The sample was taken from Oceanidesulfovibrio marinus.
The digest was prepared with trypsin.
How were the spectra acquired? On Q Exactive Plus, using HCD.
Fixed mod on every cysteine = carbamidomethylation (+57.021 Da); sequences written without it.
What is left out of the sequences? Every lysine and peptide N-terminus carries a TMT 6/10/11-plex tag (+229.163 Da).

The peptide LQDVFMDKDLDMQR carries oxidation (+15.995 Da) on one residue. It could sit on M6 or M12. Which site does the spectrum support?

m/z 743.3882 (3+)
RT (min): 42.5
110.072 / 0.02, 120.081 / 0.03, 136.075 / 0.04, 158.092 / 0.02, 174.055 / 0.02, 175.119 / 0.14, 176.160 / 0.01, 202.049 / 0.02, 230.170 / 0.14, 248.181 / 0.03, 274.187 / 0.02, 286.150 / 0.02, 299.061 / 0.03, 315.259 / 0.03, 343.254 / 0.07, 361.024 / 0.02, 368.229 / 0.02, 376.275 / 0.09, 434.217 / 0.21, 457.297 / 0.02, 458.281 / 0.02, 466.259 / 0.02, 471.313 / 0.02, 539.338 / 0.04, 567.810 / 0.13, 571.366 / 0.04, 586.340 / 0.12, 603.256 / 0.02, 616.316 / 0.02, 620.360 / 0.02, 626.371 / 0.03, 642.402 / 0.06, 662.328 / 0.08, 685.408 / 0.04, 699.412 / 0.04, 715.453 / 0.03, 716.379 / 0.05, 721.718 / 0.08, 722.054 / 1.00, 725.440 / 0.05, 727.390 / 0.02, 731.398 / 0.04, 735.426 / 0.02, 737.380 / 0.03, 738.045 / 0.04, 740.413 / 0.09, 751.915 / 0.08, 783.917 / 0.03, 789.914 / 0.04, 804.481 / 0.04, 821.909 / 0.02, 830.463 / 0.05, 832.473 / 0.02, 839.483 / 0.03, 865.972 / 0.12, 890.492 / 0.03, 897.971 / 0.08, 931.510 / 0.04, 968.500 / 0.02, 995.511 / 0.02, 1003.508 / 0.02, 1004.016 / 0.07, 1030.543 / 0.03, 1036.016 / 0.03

Modification at M6 explains y3 at 434.217, y7^2 at 567.810 and b11^2 at 897.971; modification at M12 does not. M6 bears the modification, and the peptide is LQDVFM(ox)DKDLDMQR.

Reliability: secure
What each peak is:
m/z 722.054: prec-64^3
m/z 434.217: y3
m/z 175.119: y1
m/z 230.170: tag ion
m/z 567.810: y7^2
m/z 586.340: b3
m/z 897.971: b11^2
m/z 662.328: y5
m/z 343.254: b1
m/z 685.408: b4
m/z 804.481: a5
m/z 789.914: y11-64^2
m/z 783.917: b9^2
m/z 120.081: imm(F)
m/z 737.380: prec-18^3
m/z 1030.543: b7-64
m/z 315.259: a1
m/z 471.313: b2
m/z 821.909: y11^2
m/z 616.316: y8-18^2
m/z 286.150: y2-17
m/z 158.092: y1-17
m/z 832.473: b5